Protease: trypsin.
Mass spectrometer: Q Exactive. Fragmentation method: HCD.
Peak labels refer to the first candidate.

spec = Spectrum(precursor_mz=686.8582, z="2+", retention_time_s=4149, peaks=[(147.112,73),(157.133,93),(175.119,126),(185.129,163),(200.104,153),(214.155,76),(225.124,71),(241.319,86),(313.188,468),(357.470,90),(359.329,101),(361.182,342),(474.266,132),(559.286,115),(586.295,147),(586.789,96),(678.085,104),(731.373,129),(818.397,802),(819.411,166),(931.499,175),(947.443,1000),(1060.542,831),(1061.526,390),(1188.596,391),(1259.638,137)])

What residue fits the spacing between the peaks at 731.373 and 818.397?
Difference 87.024, in line with serine (S) (residue mass 87.032).

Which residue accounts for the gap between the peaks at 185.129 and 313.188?
The match is glutamine (Q): gap 128.059, residue mass 128.059.

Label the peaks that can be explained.
947.443 [y8], 1060.542 [y9], 818.397 [y7], 313.188 [b3], 1188.596 [y10], 361.182 [y3], 185.129 [b2], 200.104 [int AQ], 1259.638 [y11], 474.266 [y4], 731.373 [y6], 175.119 [y1], 157.133 [a2]

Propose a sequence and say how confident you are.
IAQLESEQIGER
Chance of being right: 99%